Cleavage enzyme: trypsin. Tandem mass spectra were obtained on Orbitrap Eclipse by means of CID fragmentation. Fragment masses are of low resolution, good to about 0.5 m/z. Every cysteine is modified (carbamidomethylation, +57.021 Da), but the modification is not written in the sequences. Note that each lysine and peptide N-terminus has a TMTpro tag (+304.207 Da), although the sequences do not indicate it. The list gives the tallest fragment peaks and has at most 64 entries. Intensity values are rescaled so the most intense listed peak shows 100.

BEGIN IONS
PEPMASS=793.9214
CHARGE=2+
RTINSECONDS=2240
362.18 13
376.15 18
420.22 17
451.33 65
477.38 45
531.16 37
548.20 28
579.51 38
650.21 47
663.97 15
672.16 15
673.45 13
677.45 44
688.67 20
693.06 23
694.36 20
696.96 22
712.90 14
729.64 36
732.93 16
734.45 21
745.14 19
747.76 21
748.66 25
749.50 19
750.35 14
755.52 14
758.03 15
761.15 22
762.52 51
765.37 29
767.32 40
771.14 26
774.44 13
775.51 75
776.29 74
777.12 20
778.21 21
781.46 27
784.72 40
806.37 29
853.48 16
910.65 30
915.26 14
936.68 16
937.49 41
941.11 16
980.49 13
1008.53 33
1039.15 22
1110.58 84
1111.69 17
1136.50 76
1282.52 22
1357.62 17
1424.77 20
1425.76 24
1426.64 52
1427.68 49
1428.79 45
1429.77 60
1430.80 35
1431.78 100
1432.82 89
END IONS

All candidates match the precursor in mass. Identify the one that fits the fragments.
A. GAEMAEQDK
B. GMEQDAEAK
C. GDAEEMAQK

The answer is GDAEEMAQK, option C. Match counts for b and y ions: 5 for A, 6 for B and 15 for C.

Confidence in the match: 0.99
Fragment matches: y1 451.33 | y2 579.51 | y3 650.21 | y4 781.46 | y5 910.65 | y7 1110.58 | b1 362.18 | b2 477.38 | b3 548.20 | b4 677.45 | b5 806.37 | b6 937.49 | b7 1008.53 | b8 1136.50 | precursor-H2O++ 784.72 | y7 M+1 1111.69